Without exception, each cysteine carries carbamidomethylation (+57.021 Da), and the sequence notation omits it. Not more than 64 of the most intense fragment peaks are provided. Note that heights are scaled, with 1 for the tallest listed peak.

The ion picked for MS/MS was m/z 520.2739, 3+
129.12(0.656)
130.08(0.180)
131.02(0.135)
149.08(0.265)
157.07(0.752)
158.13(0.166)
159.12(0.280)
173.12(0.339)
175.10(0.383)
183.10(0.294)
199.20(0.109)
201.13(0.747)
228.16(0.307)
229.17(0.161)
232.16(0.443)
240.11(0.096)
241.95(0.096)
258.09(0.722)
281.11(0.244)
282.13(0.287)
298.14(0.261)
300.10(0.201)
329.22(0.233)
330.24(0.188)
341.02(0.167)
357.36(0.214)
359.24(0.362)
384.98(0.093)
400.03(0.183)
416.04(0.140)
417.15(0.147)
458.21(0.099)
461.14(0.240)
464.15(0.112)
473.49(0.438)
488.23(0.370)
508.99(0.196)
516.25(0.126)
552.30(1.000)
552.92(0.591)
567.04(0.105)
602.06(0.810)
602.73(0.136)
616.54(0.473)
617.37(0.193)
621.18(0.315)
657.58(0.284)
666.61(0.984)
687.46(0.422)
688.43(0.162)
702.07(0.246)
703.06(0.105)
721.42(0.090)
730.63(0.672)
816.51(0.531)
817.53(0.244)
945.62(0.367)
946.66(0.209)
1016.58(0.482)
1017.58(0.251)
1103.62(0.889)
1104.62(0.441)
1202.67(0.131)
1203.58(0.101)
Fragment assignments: 175.10 -> y1 +R, 359.24 -> y3 +LA, 488.23 -> y4 +E, 616.54 -> y5 +K, 687.46 -> y6 +A, 816.51 -> y7 +E, 945.62 -> y8 +E, 473.49 -> y8++, 1016.58 -> y9 +A, 508.99 -> y9++, 1103.62 -> y10 +S, 552.30 -> y10++, 1202.67 -> y11 +V, 602.06 -> y11++, 666.61 -> y12++ +E, 702.07 -> y13++ +A, 730.63 -> y14++ +G, 157.07 -> b2 +VG, 228.16 -> b3 +A, 357.36 -> b4 +E, 721.42 -> y14-H2O++, 129.12 -> a2, 329.22 -> a4, 657.58 -> b13++ or y12-H2O++, 617.37 -> y5 13C, 688.43 -> y6 13C, 817.53 -> y7 13C, 946.66 -> y8 13C, 1017.58 -> y9 13C, 1104.62 -> y10 13C, 1203.58 -> y11 13C
Putative peptide: VGAEVSAEEAKELAR
How sure: near certain
Error: +0.0 ppm | Intensity explained: 62% | Cleavages seen: 13 of 14 | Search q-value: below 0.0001 | Source protein: Endoribonuclease L-PSP family (MSMEI_6031, I7FUB6) | Neutral mass: 1557.800 Da | Order taken from the database: L13-A14

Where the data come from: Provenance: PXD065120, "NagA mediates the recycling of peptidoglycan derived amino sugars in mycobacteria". Species sampled: Mycolicibacterium smegmatis. Whole-cell proteomics of Mycobacterium smegmatis wild type and a nagA deletion mutant grown in 7H9 medium to mid-exponential phase. The study asks how loss of the GlcNAc-6-P deacetylase NagA changes cell wall related protein abundance. Recorded for this sample: material: whole cells; medium: Middlebrook 7H9; time: mid-exponential phase (OD600 0.8); genotype: wild type. Peptides were produced with trypsin as the protease. The measurements were made on Orbitrap Fusion. Low-resolution MS/MS; allow 0.5 m/z on fragment masses.